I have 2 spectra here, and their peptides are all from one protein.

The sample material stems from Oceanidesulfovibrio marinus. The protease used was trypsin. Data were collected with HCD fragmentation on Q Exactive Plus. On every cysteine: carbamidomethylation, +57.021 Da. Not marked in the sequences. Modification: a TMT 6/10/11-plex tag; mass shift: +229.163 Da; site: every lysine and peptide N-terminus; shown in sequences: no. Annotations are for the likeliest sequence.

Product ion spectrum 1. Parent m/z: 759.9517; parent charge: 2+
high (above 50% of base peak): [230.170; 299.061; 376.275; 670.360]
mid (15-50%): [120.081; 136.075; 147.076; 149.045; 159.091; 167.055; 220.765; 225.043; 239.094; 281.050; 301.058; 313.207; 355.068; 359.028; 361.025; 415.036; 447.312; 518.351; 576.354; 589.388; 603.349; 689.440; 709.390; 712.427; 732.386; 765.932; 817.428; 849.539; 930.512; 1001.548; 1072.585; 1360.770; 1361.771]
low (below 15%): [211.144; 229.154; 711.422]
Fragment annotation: 376.275 (y1 +K), 447.312 (y2 +A), 518.351 (y3 +A), 589.388 (y4 +A), 849.539 (y6 +FL), 313.207 (b1 +T[Dehydrated]), 670.360 (b4 +LED), 817.428 (b5 +F), 930.512 (b6 +L), 1001.548 (b7 +A), 1072.585 (b8 +A), 120.081 (Imm-F), 230.170 (tag ion)
Best match: T[Dehydrated]LEDFLAAAK, very likely

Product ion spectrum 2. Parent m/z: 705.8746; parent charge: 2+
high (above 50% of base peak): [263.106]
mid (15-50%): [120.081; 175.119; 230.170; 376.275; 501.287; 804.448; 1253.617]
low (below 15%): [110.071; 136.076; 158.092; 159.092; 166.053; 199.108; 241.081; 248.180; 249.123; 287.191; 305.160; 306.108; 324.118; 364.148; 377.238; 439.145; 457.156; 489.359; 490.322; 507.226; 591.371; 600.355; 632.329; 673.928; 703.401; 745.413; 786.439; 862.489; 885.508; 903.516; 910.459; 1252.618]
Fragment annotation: 175.119 (y1 +R), 910.459 (y7), 287.191 (b1 +G), 501.287 (b3 +VD), 632.329 (b4 +M), 745.413 (b5 +L), 158.092 (y1-NH3), 305.160 (y2-NH3), 120.081 (Imm-F), 159.092 (Imm-W), 230.170 (tag ion)
Best match: GVDMLWGTFR, near certain

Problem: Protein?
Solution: Tripartite tricarboxylate transporter substrate binding protein (DQK91_02585, A0A6P1ZQS4).

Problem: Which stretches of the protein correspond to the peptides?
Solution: TLEDFLAAAK (137-146), GVDMLWGTFR (239-248).

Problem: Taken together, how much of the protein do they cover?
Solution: They cover 20 of 316 residues (6%).